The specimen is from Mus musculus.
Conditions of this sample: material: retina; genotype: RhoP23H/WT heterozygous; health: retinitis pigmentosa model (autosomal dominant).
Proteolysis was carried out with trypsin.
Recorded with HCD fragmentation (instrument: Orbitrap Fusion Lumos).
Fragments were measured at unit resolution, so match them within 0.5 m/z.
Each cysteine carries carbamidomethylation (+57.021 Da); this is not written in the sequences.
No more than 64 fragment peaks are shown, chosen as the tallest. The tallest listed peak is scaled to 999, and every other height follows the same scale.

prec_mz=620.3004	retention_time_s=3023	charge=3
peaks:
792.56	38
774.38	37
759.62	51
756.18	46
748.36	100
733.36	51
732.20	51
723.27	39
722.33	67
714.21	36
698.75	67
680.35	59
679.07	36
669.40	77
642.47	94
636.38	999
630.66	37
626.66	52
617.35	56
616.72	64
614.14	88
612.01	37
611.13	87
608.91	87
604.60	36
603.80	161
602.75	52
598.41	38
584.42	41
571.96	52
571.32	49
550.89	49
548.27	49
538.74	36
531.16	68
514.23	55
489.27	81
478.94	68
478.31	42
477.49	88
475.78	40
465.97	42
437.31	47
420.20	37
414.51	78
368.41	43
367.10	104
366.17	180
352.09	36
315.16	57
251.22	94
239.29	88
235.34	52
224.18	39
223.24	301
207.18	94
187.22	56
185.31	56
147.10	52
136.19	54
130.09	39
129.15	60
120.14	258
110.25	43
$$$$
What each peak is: 147.10 -> y1, 489.27 -> y5, 642.47 -> y12^2+, 748.36 -> y14^2+, 207.18 -> a2, 120.14 -> F immonium
Candidate: FSQ(+0.98)VLHDIGENEGGIDK (0.60); FSQVLHDIGENEGGIDK selected as M+1 (0.20); FSQVLHDIGEN(+0.98)EGGIDK (0.10)